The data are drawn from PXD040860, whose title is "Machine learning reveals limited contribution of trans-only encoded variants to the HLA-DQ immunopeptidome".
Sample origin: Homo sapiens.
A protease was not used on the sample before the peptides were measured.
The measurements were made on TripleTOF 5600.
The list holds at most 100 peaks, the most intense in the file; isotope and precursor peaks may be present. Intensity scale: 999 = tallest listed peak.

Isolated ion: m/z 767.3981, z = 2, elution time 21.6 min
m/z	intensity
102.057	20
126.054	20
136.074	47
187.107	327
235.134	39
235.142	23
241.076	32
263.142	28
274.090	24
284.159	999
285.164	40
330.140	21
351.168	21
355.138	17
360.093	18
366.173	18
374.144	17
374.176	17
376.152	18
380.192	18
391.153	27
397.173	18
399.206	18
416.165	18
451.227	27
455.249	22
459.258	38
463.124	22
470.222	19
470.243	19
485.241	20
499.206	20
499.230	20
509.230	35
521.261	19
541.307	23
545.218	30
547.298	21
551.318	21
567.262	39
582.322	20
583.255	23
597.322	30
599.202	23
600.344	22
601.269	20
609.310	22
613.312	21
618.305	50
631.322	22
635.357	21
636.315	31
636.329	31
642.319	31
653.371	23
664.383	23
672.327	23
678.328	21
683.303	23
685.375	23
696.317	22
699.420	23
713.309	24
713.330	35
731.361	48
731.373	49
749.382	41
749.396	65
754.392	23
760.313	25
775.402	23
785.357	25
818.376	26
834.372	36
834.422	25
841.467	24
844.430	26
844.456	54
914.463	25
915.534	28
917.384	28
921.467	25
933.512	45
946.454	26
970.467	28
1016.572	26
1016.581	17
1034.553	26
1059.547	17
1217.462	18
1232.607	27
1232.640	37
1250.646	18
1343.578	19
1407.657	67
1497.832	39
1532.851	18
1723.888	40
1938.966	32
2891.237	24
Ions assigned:
y3+ 284.159
y2+ 187.107
b8-H2O+ 844.456
b6-H2O+ 618.305
b7-H2O+ 731.373
imm. Y 136.074
b9+ 933.512
b7+ 749.382
y3+ M+1 285.164
b6+ 636.315
b9-H2O+ 915.534
b2+ 263.142
b12-H2O+ 1232.607
b10+ 1034.553
b10-H2O+ 1016.572
y7+ 672.327
a2+ 235.142
y6-H2O+ 583.255
y6+ 601.269
imm. E 102.057
b12+ 1250.646
Possible sequences:
1. YVTTNGIIATSEPPA, firm
Elemental formula: C68H108N16O24
Precursor error: +6.1 ppm
Intensity explained: 49%
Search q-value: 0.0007
From protein: Nidogen-1 (NID1, P14543)
Order taken from the database: Y1-V2, T3-G6, S11-E12, P14-A15